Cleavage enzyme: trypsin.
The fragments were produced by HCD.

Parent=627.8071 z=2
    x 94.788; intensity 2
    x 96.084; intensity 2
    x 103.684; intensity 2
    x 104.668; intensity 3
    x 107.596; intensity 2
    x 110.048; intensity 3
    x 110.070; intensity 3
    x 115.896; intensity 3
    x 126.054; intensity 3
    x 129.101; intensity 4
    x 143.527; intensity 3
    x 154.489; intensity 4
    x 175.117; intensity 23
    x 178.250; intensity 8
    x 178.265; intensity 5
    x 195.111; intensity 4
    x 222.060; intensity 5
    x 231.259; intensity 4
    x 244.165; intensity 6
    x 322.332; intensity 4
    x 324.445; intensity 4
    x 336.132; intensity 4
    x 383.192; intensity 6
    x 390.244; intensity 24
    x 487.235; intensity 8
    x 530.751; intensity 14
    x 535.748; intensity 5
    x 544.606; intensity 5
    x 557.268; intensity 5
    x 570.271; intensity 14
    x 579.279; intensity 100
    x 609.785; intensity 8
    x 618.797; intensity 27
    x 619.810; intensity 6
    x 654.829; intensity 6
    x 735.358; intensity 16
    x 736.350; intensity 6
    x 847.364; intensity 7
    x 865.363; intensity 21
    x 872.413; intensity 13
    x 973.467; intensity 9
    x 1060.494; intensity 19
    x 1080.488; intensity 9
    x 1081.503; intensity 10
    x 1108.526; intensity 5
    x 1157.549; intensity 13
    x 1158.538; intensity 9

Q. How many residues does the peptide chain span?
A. 11 residues.

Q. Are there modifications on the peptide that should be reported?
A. Nope.

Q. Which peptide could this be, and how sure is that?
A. PPSTHTEDSKR
P(correct): 99%

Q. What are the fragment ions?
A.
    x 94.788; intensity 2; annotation n/a
    x 96.084; intensity 2; annotation n/a
    x 103.684; intensity 2; annotation n/a
    x 104.668; intensity 3; annotation n/a
    x 107.596; intensity 2; annotation n/a
    x 110.048; intensity 3; annotation n/a
    x 110.070; intensity 3; annotation imm(H)
    x 115.896; intensity 3; annotation n/a
    x 126.054; intensity 3; annotation n/a
    x 129.101; intensity 4; annotation n/a
    x 143.527; intensity 3; annotation n/a
    x 154.489; intensity 4; annotation n/a
    x 175.117; intensity 23; annotation y1
    x 178.250; intensity 8; annotation n/a
    x 178.265; intensity 5; annotation n/a
    x 195.111; intensity 4; annotation b2
    x 222.060; intensity 5; annotation n/a
    x 231.259; intensity 4; annotation n/a
    x 244.165; intensity 6; annotation n/a
    x 322.332; intensity 4; annotation n/a
    x 324.445; intensity 4; annotation n/a
    x 336.132; intensity 4; annotation n/a
    x 383.192; intensity 6; annotation b4
    x 390.244; intensity 24; annotation y3
    x 487.235; intensity 8; annotation y8²⁺
    x 530.751; intensity 14; annotation y9²⁺
    x 535.748; intensity 5; annotation n/a
    x 544.606; intensity 5; annotation n/a
    x 557.268; intensity 5; annotation n/a
    x 570.271; intensity 14; annotation y10-H2O²⁺
    x 579.279; intensity 100; annotation y10²⁺
    x 609.785; intensity 8; annotation n/a
    x 618.797; intensity 27; annotation precursor-H2O²⁺
    x 619.810; intensity 6; annotation n/a
    x 654.829; intensity 6; annotation n/a
    x 735.358; intensity 16; annotation y6
    x 736.350; intensity 6; annotation n/a
    x 847.364; intensity 7; annotation n/a
    x 865.363; intensity 21; annotation b8
    x 872.413; intensity 13; annotation y7
    x 973.467; intensity 9; annotation y8
    x 1060.494; intensity 19; annotation y9
    x 1080.488; intensity 9; annotation b10
    x 1081.503; intensity 10; annotation n/a
    x 1108.526; intensity 5; annotation n/a
    x 1157.549; intensity 13; annotation y10
    x 1158.538; intensity 9; annotation n/a

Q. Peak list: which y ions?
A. y1, y3, y6, y7, y8, y9 and y10.